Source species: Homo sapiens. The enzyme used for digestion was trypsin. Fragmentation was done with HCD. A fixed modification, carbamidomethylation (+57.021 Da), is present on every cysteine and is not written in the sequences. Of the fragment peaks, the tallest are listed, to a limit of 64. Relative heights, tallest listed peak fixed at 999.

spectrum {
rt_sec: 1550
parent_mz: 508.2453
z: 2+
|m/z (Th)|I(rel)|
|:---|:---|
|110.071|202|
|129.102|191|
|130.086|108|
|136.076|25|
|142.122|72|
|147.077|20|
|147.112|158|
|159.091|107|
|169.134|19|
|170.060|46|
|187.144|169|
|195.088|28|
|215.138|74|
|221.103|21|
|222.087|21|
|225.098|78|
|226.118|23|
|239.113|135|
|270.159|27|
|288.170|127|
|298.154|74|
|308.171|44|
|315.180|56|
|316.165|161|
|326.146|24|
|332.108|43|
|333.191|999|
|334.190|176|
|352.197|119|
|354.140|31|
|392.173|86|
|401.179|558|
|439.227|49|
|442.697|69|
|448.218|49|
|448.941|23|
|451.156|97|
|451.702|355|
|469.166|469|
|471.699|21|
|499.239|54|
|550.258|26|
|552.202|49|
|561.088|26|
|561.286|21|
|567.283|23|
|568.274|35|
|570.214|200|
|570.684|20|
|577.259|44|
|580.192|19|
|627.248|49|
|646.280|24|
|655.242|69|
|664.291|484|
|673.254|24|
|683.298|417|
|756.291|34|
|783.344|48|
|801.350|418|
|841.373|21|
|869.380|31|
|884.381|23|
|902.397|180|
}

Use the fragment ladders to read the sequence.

A neutral mass of 1014.476 Da follows from the precursor at m/z 508.2453 with charge 2+.

y ladder (C-terminus first), start = water + proton (19.018):
y1 147.112: +128.094 = K
y2 333.191: +186.079 = W
y3 448.218: +115.027 = D
y4 577.259: +129.041 = E
y5 664.291: +87.032 = S
y6 801.350: +137.059 = H
y7 902.397: +101.047 = T
The gap from the last y ion to the whole peptide (MH+) is 113.09, which corresponds to L/I

b ladder, read from the N-terminal end, beginning with a proton (1.007):
b2 215.138: +214.131 = a gap (could be L/I + T, in either order)
b3 352.197: +137.059 = H
b4 439.227: +87.030 = S
b5 568.274: +129.047 = E
b6 683.298: +115.024 = D
b7 869.380: +186.082 = W
Interval from the last b ion to the full peptide (MH+ less H2O): 128.09 = K

The peptide in the match is ITHSEDWK, at 1014.477 Da by calculation. The masses do not tell L from I, so that choice is not read from the ladders.

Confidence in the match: 0.99
Assigned peaks:
110.07,Imm-H
129.10,y1-H2O
130.09,y1-NH3
147.11,y1
159.09,Imm-W
187.14,a2
215.14,b2
221.10,int TH-H2O
225.10,int HS
239.11,int TH
315.18,y2-H2O
316.17,y2-NH3
326.15,int THS
332.11,int SED
333.19,y2
334.19,b3-H2O
352.20,b3
354.14,int HSE
392.17,y6-H2O++
401.18,y6++
439.23,b4
442.70,y7-H2O++
448.22,y3
451.70,y7++
469.17,int HSED
499.24,p-H2O++
550.26,b5-H2O
568.27,b5
577.26,y4
646.28,y5-H2O
664.29,y5
683.30,b6
783.34,y6-H2O
801.35,y6
869.38,b7
884.38,y7-H2O
902.40,y7